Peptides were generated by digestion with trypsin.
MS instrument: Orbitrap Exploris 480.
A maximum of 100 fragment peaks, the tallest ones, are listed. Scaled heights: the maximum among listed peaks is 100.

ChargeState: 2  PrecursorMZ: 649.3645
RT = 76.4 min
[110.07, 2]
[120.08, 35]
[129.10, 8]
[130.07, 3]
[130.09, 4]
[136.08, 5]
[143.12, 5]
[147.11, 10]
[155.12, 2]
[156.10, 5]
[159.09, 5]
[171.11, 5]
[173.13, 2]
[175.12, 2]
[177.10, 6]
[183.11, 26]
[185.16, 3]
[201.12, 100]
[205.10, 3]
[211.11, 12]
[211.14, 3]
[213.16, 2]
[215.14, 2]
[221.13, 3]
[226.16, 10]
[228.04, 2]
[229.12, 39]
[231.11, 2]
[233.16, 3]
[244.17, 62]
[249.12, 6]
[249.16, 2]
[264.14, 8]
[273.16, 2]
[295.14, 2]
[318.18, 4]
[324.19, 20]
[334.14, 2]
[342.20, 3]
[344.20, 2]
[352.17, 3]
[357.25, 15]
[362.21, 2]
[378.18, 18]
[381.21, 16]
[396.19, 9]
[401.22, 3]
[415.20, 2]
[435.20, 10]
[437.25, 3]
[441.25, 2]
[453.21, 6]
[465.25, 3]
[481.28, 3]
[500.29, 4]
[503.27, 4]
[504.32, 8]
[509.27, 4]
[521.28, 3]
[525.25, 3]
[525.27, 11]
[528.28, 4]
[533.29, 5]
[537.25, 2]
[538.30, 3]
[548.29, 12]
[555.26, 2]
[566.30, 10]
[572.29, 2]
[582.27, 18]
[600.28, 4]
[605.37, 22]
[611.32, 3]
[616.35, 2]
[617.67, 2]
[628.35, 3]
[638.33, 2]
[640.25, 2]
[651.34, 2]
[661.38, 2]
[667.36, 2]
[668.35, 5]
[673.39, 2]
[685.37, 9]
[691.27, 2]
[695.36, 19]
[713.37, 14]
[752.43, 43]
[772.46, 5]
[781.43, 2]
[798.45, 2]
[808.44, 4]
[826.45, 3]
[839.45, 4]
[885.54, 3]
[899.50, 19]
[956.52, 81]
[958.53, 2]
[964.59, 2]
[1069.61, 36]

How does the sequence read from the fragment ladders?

The 2+ precursor ion, m/z 649.3645, has neutral mass 1296.714 Da.

The y series goes from the C-terminus, and its starting value is water plus a proton (19.018):
y1 147.11: +128.09 = K
y2 244.17: +97.06 = P
y3 357.25: +113.08 = L/I
y4 504.32: +147.07 = F
y5 605.37: +101.05 = T
y6 752.43: +147.06 = F
y7 899.50: +147.07 = F
y8 956.52: +57.02 = G
y9 1069.61: +113.09 = L/I
Final y -> MH+: 228.11 = maybe D + L/I, or E + V, or M + P; order not shown

From a start of one proton (1.007), the b ions read from the N-terminal end:
b2 229.12: +228.11 = maybe D + L/I, or E + V, or M + P; order not shown
b3 342.20: +113.08 = L/I

These steps get as far as [228.11 Da]LGFFTFLPK, leaving the gaps open. Read L as L or I.

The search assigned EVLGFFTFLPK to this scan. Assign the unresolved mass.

- EV: calculated 228.111, observed 228.11
The whole peptide comes to 1296.712 Da, against 1296.714 measured.

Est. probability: 99%
Ion assignments: 120.08: immonium F, 129.10: y1-18, 130.09: y1-17, 143.12: internal LG-28, 147.11: y1, 171.11: internal LG, 177.10: internal GF-28, 185.16: internal VL-28, 201.12: a2, 205.10: internal GF, 211.11: b2-18, 211.14: internal LP, 213.16: internal VL, 221.13: internal FT-28, 226.16: y2-18, 229.12: b2, 231.11: internal FT-18, 244.17: y2, 249.12: internal FT, 295.14: internal FF, 318.18: internal LGF, 324.19: b3-18, 342.20: b3, 344.20: internal TFL-18, 352.17: internal GFF, 357.25: y3, 362.21: internal TFL, 378.18: internal FFT-18, 381.21: b4-18, 396.19: internal FFT, 441.25: y7-18^2, 453.21: internal GFFT, 465.25: internal LGFF, 504.32: y4, 509.27: internal FTFL, 528.28: b5-18, 605.37: y5, 752.43: y6, 899.50: y7, 956.52: y8, 1069.61: y9